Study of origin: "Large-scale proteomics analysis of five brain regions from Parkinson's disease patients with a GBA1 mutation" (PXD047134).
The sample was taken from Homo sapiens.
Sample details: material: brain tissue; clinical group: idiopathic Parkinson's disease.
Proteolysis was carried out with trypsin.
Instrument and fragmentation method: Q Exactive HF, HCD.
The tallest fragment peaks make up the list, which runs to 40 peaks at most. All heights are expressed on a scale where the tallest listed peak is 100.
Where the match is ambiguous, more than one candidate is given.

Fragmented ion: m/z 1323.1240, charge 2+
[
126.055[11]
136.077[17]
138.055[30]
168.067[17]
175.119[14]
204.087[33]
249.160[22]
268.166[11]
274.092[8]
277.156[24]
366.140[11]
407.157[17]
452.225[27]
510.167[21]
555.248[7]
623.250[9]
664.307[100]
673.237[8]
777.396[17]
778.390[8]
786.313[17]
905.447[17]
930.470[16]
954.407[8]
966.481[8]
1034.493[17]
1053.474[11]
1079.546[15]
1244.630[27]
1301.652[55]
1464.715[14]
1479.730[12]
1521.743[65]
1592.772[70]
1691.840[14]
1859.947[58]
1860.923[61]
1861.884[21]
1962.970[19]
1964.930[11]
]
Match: YIYDQCPAVAGYGPIEQLPDYNR, 99%
Mods: none
Calculated monoisotopic mass: 2644.2268 Da
Backbone bonds with an ion: 16 of 22
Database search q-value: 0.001
Measured neutral mass: 2644.233 Da
Identified fragments:
mz,ion
136.077,Imm-Y
175.119,y1
249.160,a2
268.166,internal PAV
277.156,b2
407.157,internal YDQ
452.225,y3
510.167,internal YDQC
555.248,b4
664.307,y5
777.396,y6
786.313,b6
905.447,y7
930.470,y17++
954.407,b8
1034.493,y8
1053.474,b9
1244.630,y10
1301.652,y11
1464.715,y12
1521.743,y13
1592.772,y14
1691.840,y15
1859.947,y17
1962.970,y18
1964.930,b18-NH3